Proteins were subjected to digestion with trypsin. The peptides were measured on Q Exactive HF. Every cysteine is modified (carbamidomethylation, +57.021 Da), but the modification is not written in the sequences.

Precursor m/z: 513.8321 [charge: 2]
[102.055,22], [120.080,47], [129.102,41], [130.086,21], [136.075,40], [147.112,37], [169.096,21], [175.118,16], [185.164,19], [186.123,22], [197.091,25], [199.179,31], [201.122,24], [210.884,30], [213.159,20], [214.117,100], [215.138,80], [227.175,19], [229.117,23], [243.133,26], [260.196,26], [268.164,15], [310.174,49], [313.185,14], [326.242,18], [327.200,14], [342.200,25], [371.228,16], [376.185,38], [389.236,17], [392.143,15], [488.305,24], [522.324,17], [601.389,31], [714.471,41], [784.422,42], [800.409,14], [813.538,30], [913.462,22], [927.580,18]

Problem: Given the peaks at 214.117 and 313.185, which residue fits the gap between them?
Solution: A gap of 99.068 fits valine (V), residue mass 99.068.

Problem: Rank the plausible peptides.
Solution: VNVLIVELK, probability 99%

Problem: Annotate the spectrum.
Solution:
214.12 b(2)
129.10 y(1)-H2O
714.47 y(6)
147.11 y(1)
601.39 y(5)
813.54 y(7)
260.20 y(2)
197.09 b(2)-NH3
342.20 internal-IVE
488.31 y(4)
186.12 a(2)
102.06 imm E
130.09 y(1)-NH3
927.58 y(8)
326.24 internal-VLI
389.24 y(3)
522.32 b(5)-NH3
371.23 y(3)-H2O
313.19 b(3)
327.20 internal-NVL

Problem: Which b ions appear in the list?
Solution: b2 and b3.

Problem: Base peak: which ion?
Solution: That peak, m/z 214.117, is b(2): the first 2 residues (VN), charge 1+.

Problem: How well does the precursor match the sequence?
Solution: The theoretical m/z is 513.8315, which gives an error of +1.1 ppm.

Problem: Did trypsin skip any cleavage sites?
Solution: No, none.